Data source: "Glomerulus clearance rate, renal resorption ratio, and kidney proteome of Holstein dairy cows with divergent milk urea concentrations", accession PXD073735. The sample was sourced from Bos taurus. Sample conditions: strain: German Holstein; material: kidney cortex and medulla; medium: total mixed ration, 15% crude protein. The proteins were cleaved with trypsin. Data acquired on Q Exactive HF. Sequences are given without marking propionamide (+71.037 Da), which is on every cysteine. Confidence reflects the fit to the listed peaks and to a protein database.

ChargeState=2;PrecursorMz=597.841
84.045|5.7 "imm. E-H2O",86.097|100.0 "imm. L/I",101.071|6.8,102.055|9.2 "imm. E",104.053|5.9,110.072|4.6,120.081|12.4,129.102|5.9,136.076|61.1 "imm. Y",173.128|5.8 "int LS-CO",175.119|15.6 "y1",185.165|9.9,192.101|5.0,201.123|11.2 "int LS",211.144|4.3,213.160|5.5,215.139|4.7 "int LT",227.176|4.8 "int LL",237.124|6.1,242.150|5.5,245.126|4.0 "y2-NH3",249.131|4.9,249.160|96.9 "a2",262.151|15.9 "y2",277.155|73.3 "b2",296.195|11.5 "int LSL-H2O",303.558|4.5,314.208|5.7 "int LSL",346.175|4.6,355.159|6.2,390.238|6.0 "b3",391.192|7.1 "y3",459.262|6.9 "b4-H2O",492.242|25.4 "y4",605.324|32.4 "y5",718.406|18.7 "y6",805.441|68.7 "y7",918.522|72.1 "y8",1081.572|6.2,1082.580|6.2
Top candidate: LYLSLLTESR
Estimated confidence: firm, 99%
Modifications: none | Share of listed intensity explained: 86% | From protein: ARVCF delta catenin family member (ARVCF, A0A3Q1LPQ8) | Residues: 676-685 | Measured neutral mass: 1193.667 Da